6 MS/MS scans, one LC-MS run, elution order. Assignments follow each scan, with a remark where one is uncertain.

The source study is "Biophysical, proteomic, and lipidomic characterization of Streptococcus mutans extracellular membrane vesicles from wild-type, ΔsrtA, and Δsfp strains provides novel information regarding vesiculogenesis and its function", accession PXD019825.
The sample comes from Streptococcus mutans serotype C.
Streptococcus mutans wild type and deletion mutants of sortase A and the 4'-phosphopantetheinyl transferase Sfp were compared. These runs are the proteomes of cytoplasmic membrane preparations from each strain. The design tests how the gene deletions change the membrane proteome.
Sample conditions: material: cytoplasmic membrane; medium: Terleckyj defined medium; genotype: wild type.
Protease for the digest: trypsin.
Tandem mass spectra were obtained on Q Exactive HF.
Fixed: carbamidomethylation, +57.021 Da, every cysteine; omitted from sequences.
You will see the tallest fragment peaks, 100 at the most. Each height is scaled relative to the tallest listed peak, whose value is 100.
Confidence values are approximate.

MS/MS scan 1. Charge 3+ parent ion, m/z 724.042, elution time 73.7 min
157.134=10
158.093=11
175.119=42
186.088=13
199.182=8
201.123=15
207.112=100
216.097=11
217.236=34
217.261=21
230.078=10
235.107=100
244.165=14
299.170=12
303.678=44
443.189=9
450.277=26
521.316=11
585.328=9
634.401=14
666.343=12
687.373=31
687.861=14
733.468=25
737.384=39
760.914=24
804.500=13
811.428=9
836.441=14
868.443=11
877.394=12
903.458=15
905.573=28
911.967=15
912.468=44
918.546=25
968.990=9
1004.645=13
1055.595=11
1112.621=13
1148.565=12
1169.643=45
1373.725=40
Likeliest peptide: YAISNTFGFGGHNAVLAFKR (confidence 99%)
Monoisotopic mass: 2169.1120 Da | Organism: Streptococcus mutans
Labelled peaks:
y1-NH3: 158.093
y1: 175.119
internal-NA: 186.088
internal-IS: 201.123
a2: 207.112
internal-NT: 216.097
b2: 235.107
y3: 450.277
y4: 521.316
y11²⁺: 585.328
y5: 634.401
y13²⁺: 687.373
y6: 733.468
y14²⁺: 760.914
y7: 804.500
y15²⁺: 811.428
y16²⁺: 868.443
y17-NH3²⁺: 903.458
y17²⁺: 911.967
y8: 918.546
y9: 1055.595
y10: 1112.621
y11: 1169.643
y13: 1373.725

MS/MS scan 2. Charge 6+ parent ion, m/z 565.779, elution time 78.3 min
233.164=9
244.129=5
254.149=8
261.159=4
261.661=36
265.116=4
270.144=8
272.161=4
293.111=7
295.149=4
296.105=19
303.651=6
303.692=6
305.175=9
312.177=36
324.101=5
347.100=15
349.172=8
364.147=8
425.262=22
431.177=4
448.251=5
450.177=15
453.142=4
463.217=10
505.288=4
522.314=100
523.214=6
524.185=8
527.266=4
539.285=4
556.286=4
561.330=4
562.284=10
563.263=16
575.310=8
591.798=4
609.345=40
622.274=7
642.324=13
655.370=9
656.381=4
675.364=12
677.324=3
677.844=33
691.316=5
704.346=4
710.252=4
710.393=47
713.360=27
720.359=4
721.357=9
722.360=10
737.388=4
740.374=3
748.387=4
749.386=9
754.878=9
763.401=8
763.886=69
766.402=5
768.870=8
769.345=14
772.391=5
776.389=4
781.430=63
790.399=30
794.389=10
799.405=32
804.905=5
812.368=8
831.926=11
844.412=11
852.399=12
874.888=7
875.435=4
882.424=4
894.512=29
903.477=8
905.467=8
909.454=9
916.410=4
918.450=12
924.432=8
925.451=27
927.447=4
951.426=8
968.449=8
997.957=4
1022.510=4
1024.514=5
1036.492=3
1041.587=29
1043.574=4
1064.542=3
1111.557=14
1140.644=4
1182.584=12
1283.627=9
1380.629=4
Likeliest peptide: SDIDACYEALKDAKFPQCHVFIATSPIHR (confidence 90%)
Monoisotopic mass: 3388.6333 Da | Organism: Streptococcus mutans
Labelled peaks:
y4²⁺: 261.661
y2-NH3: 295.149
y5²⁺: 305.175
y2: 312.177
internal-DAC: 347.100
internal-YEA: 364.147
y3: 425.262
b4: 431.177
internal-CYE: 453.142
y4-NH3: 505.288
y4: 522.314
y5: 609.345
internal-PQCHV: 622.274
y6: 710.393
internal-PQCHVF: 769.345
y7: 781.430
y14²⁺: 831.926
y8: 894.512
y15²⁺: 905.467
b17-NH3²⁺: 968.449
y9: 1041.587
y10: 1140.644

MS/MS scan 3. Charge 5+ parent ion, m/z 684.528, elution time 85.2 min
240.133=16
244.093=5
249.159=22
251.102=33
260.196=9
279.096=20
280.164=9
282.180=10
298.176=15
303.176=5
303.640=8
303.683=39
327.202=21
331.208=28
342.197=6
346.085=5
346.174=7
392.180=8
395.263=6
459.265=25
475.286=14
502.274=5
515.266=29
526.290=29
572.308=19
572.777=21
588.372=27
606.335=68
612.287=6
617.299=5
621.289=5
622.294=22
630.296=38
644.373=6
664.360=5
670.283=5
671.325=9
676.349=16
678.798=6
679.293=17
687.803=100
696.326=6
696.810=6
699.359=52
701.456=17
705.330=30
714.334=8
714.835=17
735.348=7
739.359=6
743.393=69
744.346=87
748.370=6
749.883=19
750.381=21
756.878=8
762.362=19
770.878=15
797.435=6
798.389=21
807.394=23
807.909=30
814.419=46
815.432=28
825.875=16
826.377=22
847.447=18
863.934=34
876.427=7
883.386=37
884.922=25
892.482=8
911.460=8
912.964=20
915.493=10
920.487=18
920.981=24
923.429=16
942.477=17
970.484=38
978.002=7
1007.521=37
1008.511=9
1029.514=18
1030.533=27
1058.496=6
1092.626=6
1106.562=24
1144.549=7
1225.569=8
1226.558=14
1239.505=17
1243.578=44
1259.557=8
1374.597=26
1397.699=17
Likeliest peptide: EKEDKEAVENAPSILDYLDDDSQAHFQGVR (confidence 99%)
Monoisotopic mass: 3417.5961 Da | Organism: Streptococcus mutans
Labelled peaks:
b2-H2O: 240.133
internal-EN: 244.093
internal-DY-CO: 251.102
internal-DY: 279.096
internal-PSI-H2O: 280.164
internal-PSI: 298.176
y3: 331.208
internal-DDD: 346.085
internal-LDY: 392.180
y4: 459.265
y9²⁺: 515.266
internal-PSILD: 526.290
y10²⁺: 572.777
y5: 606.335
y11-H2O²⁺: 621.289
b11²⁺: 622.294
y11²⁺: 630.296
y12-H2O²⁺: 678.798
y12-NH3²⁺: 679.293
y12²⁺: 687.803
b13-H2O²⁺: 705.330
b13²⁺: 714.334
y13-H2O²⁺: 735.348
y6: 743.393
y13²⁺: 744.346
b14-NH3²⁺: 762.362
b14²⁺: 770.878
y7: 814.419
y14²⁺: 825.875
b22³⁺: 826.377
b16-NH3²⁺: 876.427
y15²⁺: 883.386
b16²⁺: 884.922
y8: 942.477
y9: 1029.514
b9: 1058.496
y10: 1144.549
b11-H2O: 1225.569
b11-NH3: 1226.558
b11: 1243.578
y11: 1259.557
y12: 1374.597

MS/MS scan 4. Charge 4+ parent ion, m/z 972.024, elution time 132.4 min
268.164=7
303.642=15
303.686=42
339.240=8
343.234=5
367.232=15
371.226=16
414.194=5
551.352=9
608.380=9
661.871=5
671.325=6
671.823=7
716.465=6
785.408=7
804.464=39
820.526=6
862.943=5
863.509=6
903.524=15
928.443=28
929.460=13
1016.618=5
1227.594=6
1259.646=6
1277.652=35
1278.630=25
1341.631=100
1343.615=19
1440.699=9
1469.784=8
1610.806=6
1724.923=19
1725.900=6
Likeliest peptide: TVGIIGEDKVAGSIEIAAPLGVLAGIVPTTNPTSTTM[+15.9949]FK (confidence 60%); something else (confidence 40%)
Labelled peaks:
internal-PLG: 268.164
a4: 343.234
internal-PLGV: 367.232
b4: 371.226
internal-PTTN: 414.194
internal-PLGVLA: 551.352
b14-H2O²⁺: 661.871
y12²⁺: 671.325
y12²⁺ M+1: 671.823
b8: 785.408
y8: 928.443
y12: 1341.631
y13: 1440.699
b15: 1469.784
y15: 1610.806
b18: 1724.923

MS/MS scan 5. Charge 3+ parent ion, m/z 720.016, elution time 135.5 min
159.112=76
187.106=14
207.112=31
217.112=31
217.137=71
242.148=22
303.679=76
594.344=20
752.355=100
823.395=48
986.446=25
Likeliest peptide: SVDSSIQIQVDYAGSFGDAAK (confidence 60%); something else (confidence 40%)
Labelled peaks:
a2: 159.112
b2: 187.106
internal-IQ: 242.148
y8: 752.355
y9: 823.395
y10: 986.446

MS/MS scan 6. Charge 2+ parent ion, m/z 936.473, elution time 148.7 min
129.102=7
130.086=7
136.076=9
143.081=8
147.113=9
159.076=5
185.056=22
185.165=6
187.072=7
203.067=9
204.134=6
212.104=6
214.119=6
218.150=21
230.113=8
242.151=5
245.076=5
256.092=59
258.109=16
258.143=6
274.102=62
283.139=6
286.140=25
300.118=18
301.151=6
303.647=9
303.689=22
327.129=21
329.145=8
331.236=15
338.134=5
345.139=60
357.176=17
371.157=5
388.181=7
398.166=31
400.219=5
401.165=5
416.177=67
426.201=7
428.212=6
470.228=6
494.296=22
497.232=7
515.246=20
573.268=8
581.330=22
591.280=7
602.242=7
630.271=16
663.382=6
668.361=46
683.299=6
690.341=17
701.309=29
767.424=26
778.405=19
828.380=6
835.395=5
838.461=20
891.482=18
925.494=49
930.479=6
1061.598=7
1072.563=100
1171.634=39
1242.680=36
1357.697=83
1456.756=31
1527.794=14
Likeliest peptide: DSAAAVDAVFSAVSSYLAK (confidence 99%)
Monoisotopic mass: 1870.9313 Da | Organism: Streptococcus mutans
Labelled peaks:
y1-H2O: 129.102
y1-NH3: 130.086
Y immonium: 136.076
internal-AA: 143.081
y1: 147.113
internal-SA: 159.076
b2-H2O: 185.056
internal-DA: 187.072
b2: 203.067
internal-SAA-H2O: 212.104
internal-AAA: 214.119
y2: 218.150
internal-SAA: 230.113
internal-AAV: 242.151
b3-H2O: 256.092
internal-SAV: 258.143
b3: 274.102
internal-AVD: 286.140
internal-SAAA: 301.151
b4-H2O: 327.129
y3: 331.236
internal-SSY: 338.134
b4: 345.139
internal-AAVD: 357.176
a5: 388.181
b5-H2O: 398.166
b5: 416.177
y4: 494.296
b6-H2O: 497.232
b6: 515.246
y5: 581.330
b7: 630.271
y6: 668.361
b8-H2O: 683.299
b8: 701.309
y7: 767.424
y8: 838.461
y9: 925.494
y10: 1072.563
y11: 1171.634
y12: 1242.680
y13: 1357.697
y14: 1456.756
y15: 1527.794